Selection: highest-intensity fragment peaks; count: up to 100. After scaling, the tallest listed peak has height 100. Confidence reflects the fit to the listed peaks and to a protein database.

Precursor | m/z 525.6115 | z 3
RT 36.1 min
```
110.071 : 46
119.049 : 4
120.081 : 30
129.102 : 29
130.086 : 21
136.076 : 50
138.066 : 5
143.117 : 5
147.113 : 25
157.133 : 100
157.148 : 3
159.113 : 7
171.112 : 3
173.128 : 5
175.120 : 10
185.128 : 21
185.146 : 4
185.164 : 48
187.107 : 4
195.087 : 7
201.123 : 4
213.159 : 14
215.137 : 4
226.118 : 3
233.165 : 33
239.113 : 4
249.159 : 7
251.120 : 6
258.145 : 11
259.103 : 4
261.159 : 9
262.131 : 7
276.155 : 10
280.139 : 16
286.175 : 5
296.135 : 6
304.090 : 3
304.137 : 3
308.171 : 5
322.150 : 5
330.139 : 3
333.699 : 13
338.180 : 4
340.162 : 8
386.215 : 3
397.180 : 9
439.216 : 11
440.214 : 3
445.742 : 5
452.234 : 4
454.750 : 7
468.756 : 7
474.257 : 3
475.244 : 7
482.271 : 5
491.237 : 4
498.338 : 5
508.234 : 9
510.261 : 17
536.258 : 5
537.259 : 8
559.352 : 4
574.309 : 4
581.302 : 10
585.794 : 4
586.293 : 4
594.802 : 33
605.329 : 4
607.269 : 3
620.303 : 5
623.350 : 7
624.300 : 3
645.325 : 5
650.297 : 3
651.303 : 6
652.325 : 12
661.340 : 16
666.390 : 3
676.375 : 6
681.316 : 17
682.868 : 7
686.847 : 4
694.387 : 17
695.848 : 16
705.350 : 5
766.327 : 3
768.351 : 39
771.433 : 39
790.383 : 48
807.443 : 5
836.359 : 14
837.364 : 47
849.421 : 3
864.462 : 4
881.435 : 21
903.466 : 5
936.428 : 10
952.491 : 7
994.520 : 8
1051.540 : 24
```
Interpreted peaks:
* 147.113 = y1 +K
* 276.155 = y2 +E
* 439.216 = y3 +Y
* 510.261 = y4 +A
* 624.300 = y5 +N
* 681.316 = y6 +G
* 768.351 = y7 +S
* 881.435 = y8 +L
* 994.520 = y9 +L
* 1051.540 = y10 +G
* 594.802 = y11 2+ +H
* 645.325 = y12 2+ +T
* 695.848 = y13 2+ +T
* 185.128 = b2 +AI
* 286.175 = b3 +T
* 581.302 = b6 +THG
* 694.387 = b7 +L
* 129.102 = y1-H2O
* 130.086 = y1-NH3
* 258.145 = y2-H2O
* 607.269 = y5-NH3
* 304.137 = y5-NH3 2+
* 585.794 = y11-H2O 2+
* 586.293 = y11-NH3 2+
* 686.847 = y13-H2O 2+
* 676.375 = b7-H2O
* 157.133 = a2
* 666.390 = a7
* 143.117 = int GL-CO
* 171.112 = int GL
* 173.128 = int LS-CO
* 195.087 = int HG
* 201.123 = int LS
* 215.137 = int IT
* 239.113 = int TH
* 259.103 = int SGN
* 296.135 = int THG
* 308.171 = int HGL
* 322.150 = int TTH-H2O
* 330.139 = int SGNA
* 340.162 = int TTH
* 397.180 = int TTHG
* 110.071 = imm(H)
* 136.076 = imm(Y)
Proposed sequence: AITTHGLLSGNAYEK
Match confidence: 99%
Alternatives: none
PTMs: none | Elemental formula: C69H111N19O23 | Calculated mass: 1573.8100 Da | Precursor mass error: +1.7 ppm | Matched intensity: 53% | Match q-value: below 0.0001

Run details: Origin (species): Maribacter sp. MAR_2009_72. Sample conditions: strain: MAR_2009_72 (DSM 29384); material: cells; medium: HaHa_100V with 0.3 g/L casamino acids; treatment: galactose; dose: 2 g/L; time: harvest at OD600 0.25. Peptides were generated by digestion with trypsin. How were the spectra acquired? On Q Exactive HF, using HCD.